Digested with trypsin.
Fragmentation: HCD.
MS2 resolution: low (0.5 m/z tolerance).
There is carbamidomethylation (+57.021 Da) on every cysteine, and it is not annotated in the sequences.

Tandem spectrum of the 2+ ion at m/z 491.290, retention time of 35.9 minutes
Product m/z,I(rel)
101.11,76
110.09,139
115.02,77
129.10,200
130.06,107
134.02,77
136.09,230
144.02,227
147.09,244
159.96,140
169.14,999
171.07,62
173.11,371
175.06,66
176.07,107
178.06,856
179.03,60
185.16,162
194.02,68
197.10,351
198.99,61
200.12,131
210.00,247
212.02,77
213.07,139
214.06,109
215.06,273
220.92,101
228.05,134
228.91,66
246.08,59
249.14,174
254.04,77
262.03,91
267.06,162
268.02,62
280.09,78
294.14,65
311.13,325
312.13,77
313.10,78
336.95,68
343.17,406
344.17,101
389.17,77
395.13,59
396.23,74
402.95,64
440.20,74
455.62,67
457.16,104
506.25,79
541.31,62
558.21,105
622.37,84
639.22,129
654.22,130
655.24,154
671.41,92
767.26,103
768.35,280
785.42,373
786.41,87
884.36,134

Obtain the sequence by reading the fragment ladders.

For precursor m/z 491.290 and charge 2+: neutral mass 980.565 Da.

Take water plus a proton (19.018) as the start and read the y series from the C-terminus:
y1 147.09: +128.07 = K/Q
y2 246.08: +98.99 = V
y3 343.17: +97.09 = P
y4 457.16: +113.99 = N
y5 558.21: +101.05 = T
y6 671.41: +113.20 = L/I
y7 785.42: +114.01 = N
y8 884.36: +98.94 = V
Taking the last y ion from MH+ leaves 97.21 = P

Stepping through the b ions from the N-terminus, beginning from a proton (1.007):
b2 197.10: +196.09 = a gap consistent with P + V
b3 311.13: +114.03 = N
b ion 639.22: +328.09 = a stretch of undetermined residues
Taking water and the last b ion from MH+ leaves 324.34 = a stretch of undetermined residues

Match = PVNITNPVK, mass (calc.) = 980.565 Da. The mass differences alone cannot distinguish L from I or K from Q.

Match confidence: confident
What each peak is: 169.14 a2, 343.17 y3, 785.42 y7, 197.10 b2, 311.13 b3, 768.35 y7-17, 147.09 y1, 129.10 y1-18, 228.05 y2-18, 884.36 y8, 639.22 b6, 558.21 y5, 457.16 y4, 671.41 y6, 786.41 y7+i, 622.37 b6-17, 396.23 a4, 440.20 y4-17, 294.14 b3-17, 541.31 y5-17, 246.08 y2